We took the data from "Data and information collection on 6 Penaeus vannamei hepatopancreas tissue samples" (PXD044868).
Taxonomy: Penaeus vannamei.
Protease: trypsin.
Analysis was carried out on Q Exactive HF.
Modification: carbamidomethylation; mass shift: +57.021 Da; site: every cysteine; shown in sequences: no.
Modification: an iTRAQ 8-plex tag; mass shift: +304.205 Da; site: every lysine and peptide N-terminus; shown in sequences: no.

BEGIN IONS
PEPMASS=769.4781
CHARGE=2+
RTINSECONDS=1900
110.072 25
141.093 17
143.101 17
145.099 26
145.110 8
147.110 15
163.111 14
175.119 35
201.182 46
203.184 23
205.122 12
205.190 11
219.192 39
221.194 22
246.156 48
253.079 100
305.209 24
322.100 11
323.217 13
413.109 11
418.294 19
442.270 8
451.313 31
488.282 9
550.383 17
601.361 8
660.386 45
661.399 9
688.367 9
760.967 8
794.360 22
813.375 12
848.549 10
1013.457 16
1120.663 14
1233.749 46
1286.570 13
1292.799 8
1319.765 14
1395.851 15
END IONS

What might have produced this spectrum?
IKAEIEAR, probability 99%

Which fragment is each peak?
- 175.119: y1
- 246.156: y2
- 488.282: y4
- 688.367: y6
- 1120.663: y7
- 418.294: b1
- 1292.799: b6
- 760.967: prec-NH3++

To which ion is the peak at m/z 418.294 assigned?
m/z 418.294: b1, the first residue (I), charge 1+.

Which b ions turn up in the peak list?
b1 and b6.